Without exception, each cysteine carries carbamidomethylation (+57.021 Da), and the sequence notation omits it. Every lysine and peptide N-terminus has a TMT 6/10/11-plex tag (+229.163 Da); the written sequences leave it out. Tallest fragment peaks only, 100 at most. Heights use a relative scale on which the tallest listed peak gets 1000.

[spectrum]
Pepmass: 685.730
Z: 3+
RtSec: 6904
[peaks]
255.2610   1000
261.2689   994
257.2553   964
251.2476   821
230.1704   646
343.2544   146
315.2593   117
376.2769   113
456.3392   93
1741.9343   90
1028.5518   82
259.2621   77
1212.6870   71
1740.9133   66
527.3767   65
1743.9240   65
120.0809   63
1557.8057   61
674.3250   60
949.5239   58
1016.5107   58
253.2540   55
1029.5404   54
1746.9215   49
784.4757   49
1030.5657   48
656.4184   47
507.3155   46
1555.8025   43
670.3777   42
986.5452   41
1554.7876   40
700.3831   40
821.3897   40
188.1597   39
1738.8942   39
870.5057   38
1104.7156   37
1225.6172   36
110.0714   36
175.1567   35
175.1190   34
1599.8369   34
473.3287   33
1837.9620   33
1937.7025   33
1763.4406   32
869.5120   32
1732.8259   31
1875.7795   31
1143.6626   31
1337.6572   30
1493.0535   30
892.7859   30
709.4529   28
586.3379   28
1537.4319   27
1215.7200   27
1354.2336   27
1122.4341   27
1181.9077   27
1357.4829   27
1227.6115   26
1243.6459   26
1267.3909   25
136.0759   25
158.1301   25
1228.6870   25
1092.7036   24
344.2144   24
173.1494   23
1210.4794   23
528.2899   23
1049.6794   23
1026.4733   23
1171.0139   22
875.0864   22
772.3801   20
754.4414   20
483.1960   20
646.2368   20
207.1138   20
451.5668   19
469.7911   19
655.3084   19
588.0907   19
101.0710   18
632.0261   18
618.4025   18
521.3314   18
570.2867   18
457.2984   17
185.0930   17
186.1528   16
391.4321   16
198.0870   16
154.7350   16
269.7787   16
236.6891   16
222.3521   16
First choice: ILAEQEDKYMK (probable)
Modifications: only the fixed ones | Elemental formula: C84[13C]12H158N17[15N]3O26S | Monoisotopic mass: 2054.1690 Da | Share of listed intensity explained: 20% | Bond coverage: 9 of 10 | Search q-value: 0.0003 | From protein: RuvB-like helicase (MGAL_10B093938, A0A8B6CPS6) | Species: Mytilus galloprovincialis | Neutral mass: 2054.168 Da | Stretches of unproven order: E6-D7
Marked peaks: imm Q at 101.0710 | imm Y at 136.0759 | whole tag at 230.1704 | a1 at 315.2593 | b1 at 343.2544 | y1 at 376.2769 | b2 at 456.3392 | y2 at 507.3155 | b3 at 527.3767 | b4 at 656.4184 | y3 at 670.3777 | y7++ at 700.3831 | b5 at 784.4757 | b7 at 1028.5518 | y9 at 1599.8369

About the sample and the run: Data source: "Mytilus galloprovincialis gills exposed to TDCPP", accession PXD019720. Sample origin: Mytilus galloprovincialis. Conditions of this sample: run type: fraction series; material: gills; mixed conditions: control, solvent control (acetone) and TDCPP 10 µg/L at 7 and 28 days; extract: high pH reversed-phase peptide fraction; fraction: fraction 5. Peptides were generated by digestion with trypsin. For these measurements the instrument was LTQ Orbitrap Elite.